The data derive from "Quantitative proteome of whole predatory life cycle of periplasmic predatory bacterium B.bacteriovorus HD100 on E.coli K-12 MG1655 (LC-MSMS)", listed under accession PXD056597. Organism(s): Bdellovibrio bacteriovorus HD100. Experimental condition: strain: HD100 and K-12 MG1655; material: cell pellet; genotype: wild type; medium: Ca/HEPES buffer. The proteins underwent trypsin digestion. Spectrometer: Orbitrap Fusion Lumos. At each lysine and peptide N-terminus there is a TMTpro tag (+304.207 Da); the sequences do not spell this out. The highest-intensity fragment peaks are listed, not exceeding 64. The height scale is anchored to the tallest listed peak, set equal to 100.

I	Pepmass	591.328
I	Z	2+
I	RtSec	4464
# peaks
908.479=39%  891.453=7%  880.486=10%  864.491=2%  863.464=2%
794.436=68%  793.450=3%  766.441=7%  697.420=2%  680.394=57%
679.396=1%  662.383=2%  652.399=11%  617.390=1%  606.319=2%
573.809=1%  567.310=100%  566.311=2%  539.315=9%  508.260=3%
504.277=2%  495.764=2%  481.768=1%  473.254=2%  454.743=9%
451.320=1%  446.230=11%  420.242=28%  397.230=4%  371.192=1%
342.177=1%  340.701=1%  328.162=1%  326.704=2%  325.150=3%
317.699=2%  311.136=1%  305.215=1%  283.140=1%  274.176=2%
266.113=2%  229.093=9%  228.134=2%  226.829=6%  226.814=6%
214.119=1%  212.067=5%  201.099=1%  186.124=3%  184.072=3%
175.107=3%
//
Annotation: y2 (175.107) | int(NV-CO) (186.124) | int(NN-CO) (201.099) | int(NV) (214.119) | int(IN) (228.134) | int(NN) (229.093) | y3 (274.176) | whole tag (305.215) | int(NNV) (328.162) | int(INN) (342.177) | y4-NH3 (371.192) | b1 (420.242) | a2 (539.315) | b2 (567.310) | a3 (652.399) | b3-H2O (662.383) | b3 (680.394) | a4 (766.441) | b4 (794.436) | a5 (880.486) | b5-NH3 (891.453) | b5 (908.479)
Candidates:
1. DFINNVGV - 99%
Calculated monoisotopic mass: 1180.6413 Da; Share of listed intensity explained: 81%; Cleavages seen: 6 of 7; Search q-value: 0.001; Neutral mass: 1180.641 Da; Residues the ladder does not order: G7-V8